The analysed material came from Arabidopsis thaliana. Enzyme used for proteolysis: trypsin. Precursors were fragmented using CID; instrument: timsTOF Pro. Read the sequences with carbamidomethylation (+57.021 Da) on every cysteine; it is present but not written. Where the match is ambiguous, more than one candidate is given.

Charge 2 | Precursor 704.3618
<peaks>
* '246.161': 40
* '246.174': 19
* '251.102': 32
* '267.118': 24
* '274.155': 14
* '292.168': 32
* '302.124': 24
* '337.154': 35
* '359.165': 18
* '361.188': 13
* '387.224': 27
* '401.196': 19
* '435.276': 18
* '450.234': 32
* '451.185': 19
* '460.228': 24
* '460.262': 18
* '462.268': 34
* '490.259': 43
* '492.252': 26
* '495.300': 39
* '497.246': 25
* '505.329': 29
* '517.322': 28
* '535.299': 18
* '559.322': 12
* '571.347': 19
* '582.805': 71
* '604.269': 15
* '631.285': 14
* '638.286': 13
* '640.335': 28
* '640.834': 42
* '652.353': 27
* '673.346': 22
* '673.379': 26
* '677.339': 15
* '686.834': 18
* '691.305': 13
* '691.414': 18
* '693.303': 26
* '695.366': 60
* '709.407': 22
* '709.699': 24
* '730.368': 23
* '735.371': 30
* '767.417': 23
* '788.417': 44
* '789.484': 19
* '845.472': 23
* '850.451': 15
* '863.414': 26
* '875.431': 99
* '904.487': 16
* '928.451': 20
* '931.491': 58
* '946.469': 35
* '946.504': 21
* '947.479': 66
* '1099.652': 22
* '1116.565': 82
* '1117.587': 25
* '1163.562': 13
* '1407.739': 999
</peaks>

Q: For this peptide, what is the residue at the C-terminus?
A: It is arginine (R).

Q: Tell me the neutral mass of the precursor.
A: By the relation M = (m/z − 1.00728) × 2, M is 1406.709 Da.

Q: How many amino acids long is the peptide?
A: Peptide length = 13 residues.

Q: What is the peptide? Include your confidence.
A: KYGLASDNVVDAR
Confidence: 99%

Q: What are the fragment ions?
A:
1407.739  p
875.431  y8
1116.565  y11
695.366  p-18^2
246.161  y2
946.469  y9
462.268  b4
292.168  b2
735.371  b7
673.379  y6
928.451  y9-18
460.262  y4
274.155  b2-18
361.188  y3
559.322  y5

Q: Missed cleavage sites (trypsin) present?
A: 1, C-terminal to K1.

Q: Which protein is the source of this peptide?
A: Berberine bridge enzyme-like 22 (FAD-OXR, Q9SUC6), residues 196 to 208 (not unique: other genes encoding it, 4).